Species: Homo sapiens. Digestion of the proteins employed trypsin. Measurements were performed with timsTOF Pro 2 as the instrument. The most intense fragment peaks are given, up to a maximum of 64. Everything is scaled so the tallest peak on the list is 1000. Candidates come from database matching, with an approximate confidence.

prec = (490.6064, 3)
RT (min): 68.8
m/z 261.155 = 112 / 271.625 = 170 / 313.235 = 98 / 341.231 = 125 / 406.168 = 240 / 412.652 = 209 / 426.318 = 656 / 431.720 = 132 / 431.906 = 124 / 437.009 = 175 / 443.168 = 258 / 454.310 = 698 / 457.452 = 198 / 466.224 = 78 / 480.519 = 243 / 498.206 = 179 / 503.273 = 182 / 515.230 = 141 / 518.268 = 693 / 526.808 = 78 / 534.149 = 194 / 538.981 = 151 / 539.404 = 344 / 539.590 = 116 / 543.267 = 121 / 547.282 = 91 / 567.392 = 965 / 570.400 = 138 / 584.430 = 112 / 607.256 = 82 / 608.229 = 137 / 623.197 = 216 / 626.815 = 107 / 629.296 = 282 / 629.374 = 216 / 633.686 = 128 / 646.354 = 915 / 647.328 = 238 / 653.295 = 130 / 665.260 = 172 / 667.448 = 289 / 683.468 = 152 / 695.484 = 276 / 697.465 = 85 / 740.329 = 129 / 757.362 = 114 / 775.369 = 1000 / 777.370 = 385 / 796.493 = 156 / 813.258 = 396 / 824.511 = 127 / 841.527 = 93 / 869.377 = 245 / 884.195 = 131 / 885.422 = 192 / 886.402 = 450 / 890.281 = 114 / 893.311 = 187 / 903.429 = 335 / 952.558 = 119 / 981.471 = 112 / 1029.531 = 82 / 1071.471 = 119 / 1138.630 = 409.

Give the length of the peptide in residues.
13 amino acid residues.

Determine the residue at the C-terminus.
K = lysine.

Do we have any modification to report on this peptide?
None.

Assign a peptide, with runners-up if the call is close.
RLALLQEQWAGGK (confidence 0.99)

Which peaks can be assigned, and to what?
261.155 is y3; 313.235 is a3; 341.231 is b3; 426.318 is a4; 454.310 is b4; 518.268 is y5; 539.404 is a5; 567.392 is b5; 629.296 is y6-NH3; 757.362 is y7-H2O; 775.369 is y7; 824.511 is b7; 885.422 is y8-H2O; 886.402 is y8-NH3; 903.429 is y8; 952.558 is b8; 1138.630 is b9

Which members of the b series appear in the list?
b3, b4, b5, b7, b8 and b9.

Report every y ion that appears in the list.
y3, y5, y7 and y8.

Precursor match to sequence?
The calculated m/z comes out at 490.6123, for an error of -12.0 ppm.

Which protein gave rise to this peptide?
Steroid receptor RNA activator 1 (SRA1, Q9HD15), residues 128 to 140.